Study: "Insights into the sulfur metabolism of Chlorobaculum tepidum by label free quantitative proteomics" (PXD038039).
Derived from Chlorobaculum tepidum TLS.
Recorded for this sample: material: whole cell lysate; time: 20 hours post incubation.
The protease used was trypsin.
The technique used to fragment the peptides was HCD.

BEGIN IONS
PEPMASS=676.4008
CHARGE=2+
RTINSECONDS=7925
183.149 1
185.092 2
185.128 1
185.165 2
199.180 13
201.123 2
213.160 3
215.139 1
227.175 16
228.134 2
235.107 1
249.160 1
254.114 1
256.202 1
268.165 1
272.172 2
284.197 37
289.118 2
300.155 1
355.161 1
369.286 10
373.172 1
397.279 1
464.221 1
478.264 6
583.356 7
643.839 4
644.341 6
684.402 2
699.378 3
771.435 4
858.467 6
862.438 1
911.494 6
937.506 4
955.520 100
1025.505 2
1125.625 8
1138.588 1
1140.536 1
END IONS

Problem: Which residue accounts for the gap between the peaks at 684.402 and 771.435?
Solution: The interval measures 87.033 and matches serine (S), residue mass 87.032.

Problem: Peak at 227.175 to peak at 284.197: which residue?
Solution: gap=57.022; residue=glycine (G); residue mass=57.021

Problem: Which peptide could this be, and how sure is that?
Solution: LLGIPSSTPLTPR, 0.99

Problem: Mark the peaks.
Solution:
* 185.092 = internal-PS
* 199.180 = a2
* 215.139 = internal-LT
* 227.175 = b2
* 256.202 = a3
* 268.165 = internal-GIP
* 272.172 = y2
* 284.197 = b3
* 369.286 = a4
* 373.172 = internal-PSST
* 397.279 = b4
* 478.264 = y9 2+
* 583.356 = y5
* 684.402 = y6
* 771.435 = y7
* 858.467 = y8
* 937.506 = y9-H2O
* 955.520 = y9
* 1125.625 = y11

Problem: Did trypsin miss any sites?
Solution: None.